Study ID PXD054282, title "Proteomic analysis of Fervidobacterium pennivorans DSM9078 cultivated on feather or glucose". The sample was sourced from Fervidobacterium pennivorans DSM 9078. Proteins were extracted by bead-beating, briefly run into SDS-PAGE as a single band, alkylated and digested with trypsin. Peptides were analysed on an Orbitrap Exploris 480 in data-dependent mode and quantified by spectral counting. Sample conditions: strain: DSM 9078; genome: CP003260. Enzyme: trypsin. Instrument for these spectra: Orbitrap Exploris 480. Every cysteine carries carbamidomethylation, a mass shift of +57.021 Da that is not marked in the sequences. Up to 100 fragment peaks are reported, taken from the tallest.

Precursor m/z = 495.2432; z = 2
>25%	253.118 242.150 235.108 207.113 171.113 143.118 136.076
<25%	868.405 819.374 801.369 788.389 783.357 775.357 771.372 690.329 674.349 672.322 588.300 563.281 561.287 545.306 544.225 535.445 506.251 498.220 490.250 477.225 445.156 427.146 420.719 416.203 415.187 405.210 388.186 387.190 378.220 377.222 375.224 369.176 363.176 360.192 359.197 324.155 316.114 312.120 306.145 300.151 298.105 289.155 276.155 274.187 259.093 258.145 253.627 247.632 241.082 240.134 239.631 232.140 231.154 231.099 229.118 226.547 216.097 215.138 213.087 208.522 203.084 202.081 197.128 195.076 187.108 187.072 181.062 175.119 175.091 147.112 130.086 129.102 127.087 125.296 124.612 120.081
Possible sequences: {"GLEEADVEK": "99%"}
PTMs: none; Chemical formula: C41H68N10O18; Calculated monoisotopic mass: 988.4713 Da; Mass error: +0.5 ppm; Intensity explained: 38%; Source protein: CRISPR system Cms protein Csm2 (Ferpe_1553, H9UDM7); Termini: one end was not made by the enzyme; Residues whose order the peaks leave open: G1-L2
What each peak is: {"147.11": "y1", "276.16": "y2", "375.22": "y3", "490.25": "y4", "561.29": "y5", "690.33": "y6", "819.37": "y7", "171.11": "b2", "300.15": "b3", "129.10": "y1-18", "130.09": "y1-17", "258.15": "y2-18", "672.32": "y6-18", "801.37": "y7-18", "143.12": "a2", "298.11": "int(EAD-18)", "316.11": "int(EAD)", "445.16": "int(EEAD)"}